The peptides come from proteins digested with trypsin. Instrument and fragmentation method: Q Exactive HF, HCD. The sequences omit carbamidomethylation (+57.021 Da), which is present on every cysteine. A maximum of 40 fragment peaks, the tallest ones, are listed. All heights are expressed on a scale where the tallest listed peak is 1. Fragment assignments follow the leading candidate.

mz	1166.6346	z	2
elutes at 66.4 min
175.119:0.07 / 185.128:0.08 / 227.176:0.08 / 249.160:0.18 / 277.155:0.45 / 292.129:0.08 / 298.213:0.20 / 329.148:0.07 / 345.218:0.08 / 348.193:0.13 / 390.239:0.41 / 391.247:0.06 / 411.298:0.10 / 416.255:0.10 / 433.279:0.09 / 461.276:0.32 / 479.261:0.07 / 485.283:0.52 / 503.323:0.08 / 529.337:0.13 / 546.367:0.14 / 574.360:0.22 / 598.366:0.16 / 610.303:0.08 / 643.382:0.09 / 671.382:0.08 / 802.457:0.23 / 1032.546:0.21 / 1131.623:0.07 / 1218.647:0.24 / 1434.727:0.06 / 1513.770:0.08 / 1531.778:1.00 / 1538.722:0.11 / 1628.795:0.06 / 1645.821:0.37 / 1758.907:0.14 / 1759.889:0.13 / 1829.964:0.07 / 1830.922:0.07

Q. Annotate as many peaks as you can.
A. 175.119 y1+ +R | 485.283 y5+ | 598.366 y6+ +L | 802.457 y8+ +GF | 1032.546 y10+ +TE | 1131.623 y11+ +V | 1218.647 y12+ +S | 1434.727 y14+ +TD | 1531.778 y15+ +P | 1645.821 y16+ +N | 1758.907 y17+ +L | 277.155 b2+ +LY | 390.239 b3+ +L | 503.323 b4+ +L | 574.360 b5+ +A | 1628.795 y16-NH3+ | 1513.770 b14-NH3+ | 249.160 a2+ | 546.367 a5+ | 185.128 internal LA | 227.176 internal LL | 298.213 internal LLA | 411.298 internal LLAL | 461.276 internal YLLA

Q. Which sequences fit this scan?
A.
- LYLLALNPTDSVTEGFLPAAAR (0.99)